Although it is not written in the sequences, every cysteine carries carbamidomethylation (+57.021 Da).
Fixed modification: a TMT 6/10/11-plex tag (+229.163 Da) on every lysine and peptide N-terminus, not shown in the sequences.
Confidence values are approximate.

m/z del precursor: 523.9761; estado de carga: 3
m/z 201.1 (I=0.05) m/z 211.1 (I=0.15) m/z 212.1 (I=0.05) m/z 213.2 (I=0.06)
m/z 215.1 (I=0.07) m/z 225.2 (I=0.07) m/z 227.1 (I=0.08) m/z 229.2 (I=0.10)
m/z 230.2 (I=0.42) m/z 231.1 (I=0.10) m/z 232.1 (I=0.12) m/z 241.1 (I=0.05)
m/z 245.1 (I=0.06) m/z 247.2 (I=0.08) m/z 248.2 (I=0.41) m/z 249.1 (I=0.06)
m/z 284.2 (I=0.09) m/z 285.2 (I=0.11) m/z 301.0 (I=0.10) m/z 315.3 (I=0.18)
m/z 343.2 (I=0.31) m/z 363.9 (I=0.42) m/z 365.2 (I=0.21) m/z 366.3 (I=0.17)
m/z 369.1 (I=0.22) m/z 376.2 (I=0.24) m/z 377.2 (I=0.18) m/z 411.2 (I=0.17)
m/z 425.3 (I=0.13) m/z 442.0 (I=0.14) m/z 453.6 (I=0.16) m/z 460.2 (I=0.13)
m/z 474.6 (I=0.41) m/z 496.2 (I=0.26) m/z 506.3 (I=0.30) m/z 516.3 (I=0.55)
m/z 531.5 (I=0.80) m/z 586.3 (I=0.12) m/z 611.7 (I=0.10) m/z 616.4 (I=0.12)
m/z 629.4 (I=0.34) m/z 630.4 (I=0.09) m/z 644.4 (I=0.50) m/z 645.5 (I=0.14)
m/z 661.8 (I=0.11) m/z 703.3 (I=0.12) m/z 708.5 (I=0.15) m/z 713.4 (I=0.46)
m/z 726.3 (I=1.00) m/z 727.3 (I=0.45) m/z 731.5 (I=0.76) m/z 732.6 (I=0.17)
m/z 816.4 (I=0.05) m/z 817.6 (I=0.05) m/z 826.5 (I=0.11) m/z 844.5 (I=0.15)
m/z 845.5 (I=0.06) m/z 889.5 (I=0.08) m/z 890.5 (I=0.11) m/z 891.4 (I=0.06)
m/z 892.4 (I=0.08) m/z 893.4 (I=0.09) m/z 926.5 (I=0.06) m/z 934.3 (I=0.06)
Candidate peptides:
* IMGISLPLFHGR (99%)
PTMs: only the fixed ones
Elemental formula: C70[13C]4H121N18[15N]O16S
Calculated monoisotopic mass: 1568.9064 Da
Matched intensity: 49%
Backbone bonds with an ion: 8 of 11
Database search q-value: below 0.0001
From protein: 2-acylglycerol O-acyltransferase 2 (Mogat2, Q80W94)
Taxon: Mus musculus
Observed mass: 1568.906 Da
Assigned peaks: 215.1 [y2-NH3], 232.1 [y2], 315.3 [y5++ or a1], 343.2 [b1], 363.9 [y6++], 369.1 [y3], 516.3 [y4], 616.4 [a4], 629.4 [y5], 630.4 [y5 iso1], 644.4 [b4], 645.5 [b4 iso1], 713.4 [b5-H2O], 726.3 [y6], 727.3 [y6 iso1], 731.5 [b5], 732.6 [b5 iso1], 826.5 [b6-H2O], 844.5 [b6], 845.5 [b6 iso1], 926.5 [y8]

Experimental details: The sample material stems from Mus musculus. Mice were treated with chemotherapy (doxorubicin, cyclophosphamide and paclitaxel) to relate intestinal inflammation, gut microbiome changes and cognitive changes. Proteins were quantified in one TMT multiplex combining treated and control samples, split into basic-pH super-fractions. The protease here was trypsin. Spectra were acquired on Orbitrap Eclipse. Fragment tolerance: 0.5 m/z.